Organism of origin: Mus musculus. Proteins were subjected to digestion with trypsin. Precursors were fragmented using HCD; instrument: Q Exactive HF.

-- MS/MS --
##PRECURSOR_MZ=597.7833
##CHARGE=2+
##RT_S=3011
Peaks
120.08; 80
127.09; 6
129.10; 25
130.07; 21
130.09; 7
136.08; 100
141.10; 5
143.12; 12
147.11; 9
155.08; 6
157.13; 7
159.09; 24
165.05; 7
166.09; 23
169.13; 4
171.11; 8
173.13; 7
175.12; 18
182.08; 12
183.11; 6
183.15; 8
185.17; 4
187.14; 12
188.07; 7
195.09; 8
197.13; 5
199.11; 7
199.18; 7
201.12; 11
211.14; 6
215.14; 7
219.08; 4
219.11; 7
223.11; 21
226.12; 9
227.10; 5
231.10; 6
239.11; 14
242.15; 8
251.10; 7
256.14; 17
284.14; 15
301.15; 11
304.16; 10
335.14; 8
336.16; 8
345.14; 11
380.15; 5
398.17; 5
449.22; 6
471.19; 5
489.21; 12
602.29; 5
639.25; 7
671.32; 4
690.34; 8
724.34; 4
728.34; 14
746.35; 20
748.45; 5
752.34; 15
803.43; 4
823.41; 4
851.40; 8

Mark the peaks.
ion	m/z
imm F	120.08
int(GP-CO)	127.09
imm Y	136.08
int(GP)	155.08
imm W	159.09
y1	166.09
int(IS-CO)	173.13
int(IS-H2O)	183.11
int(IS)	201.12
int(SY-CO)	223.11
b2	239.11
int(SY)	251.10
int(PW-CO)	256.14
int(PW)	284.14
b6-H2O++	336.16
y3	449.22
b4	489.21
b5	602.29
b6-H2O	671.32
b7-H2O	728.34
b7	746.35
y7-H2O	851.40

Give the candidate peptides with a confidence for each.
{"HTSYISGPWF": "almost certain"}

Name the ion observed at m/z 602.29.
m/z 602.29 represents b5, namely the first 5 residues (HTSYI), charge 1+.